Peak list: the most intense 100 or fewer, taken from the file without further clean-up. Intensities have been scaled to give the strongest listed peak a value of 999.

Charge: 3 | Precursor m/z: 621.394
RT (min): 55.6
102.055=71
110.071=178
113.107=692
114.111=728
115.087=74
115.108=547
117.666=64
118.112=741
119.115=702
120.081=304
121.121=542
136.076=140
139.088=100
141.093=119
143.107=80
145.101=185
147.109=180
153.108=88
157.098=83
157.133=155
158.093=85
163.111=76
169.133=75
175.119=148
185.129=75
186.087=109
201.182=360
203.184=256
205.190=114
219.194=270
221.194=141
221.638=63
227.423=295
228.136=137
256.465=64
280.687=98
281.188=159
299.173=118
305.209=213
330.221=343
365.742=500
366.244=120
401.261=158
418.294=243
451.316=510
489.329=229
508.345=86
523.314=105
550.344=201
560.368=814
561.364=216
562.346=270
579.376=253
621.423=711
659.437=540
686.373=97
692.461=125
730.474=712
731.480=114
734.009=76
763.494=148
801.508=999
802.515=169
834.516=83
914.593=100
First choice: [+304.2054]-LAAVAAINAAIQK[+304.2054]
Confidence: 0.99
Modifications: an iTRAQ 8-plex tag on the N-terminus and an iTRAQ 8-plex tag on K13; Calculated mass: 1861.1610 Da; Cleavages seen: 11 of 12; Residues whose order the peaks leave open: N8-A9
Identified fragments: 113.107 is reporter; 114.111 is reporter; 115.108 is reporter; 118.112 is reporter; 119.115 is reporter; 121.121 is reporter; 157.133 is int(AI-CO); 158.093 is int(NA-CO); 185.129 is int(AI); 186.087 is int(NA); 305.209 is intact tag; 418.294 is b1; 451.316 is y1; 489.329 is b2; 560.368 is b3; 561.364 is y2-H2O; 562.346 is y2-NH3; 579.376 is y2; 659.437 is b4; 692.461 is y3; 730.474 is b5; 731.480 is b5 13C; 763.494 is y4; 801.508 is b6; 802.515 is b6 13C; 914.593 is b7

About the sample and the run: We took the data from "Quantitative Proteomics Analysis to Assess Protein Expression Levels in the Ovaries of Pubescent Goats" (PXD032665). The sample material stems from Capra hircus. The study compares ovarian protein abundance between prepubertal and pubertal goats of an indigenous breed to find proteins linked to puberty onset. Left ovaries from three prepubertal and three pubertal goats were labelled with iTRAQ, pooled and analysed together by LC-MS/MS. Recorded for this sample: strain: Anhui white goat; material: ovary; itraq mix: prepubertal and pubertal ovaries. Digest: trypsin. Acquired on Q Exactive HF.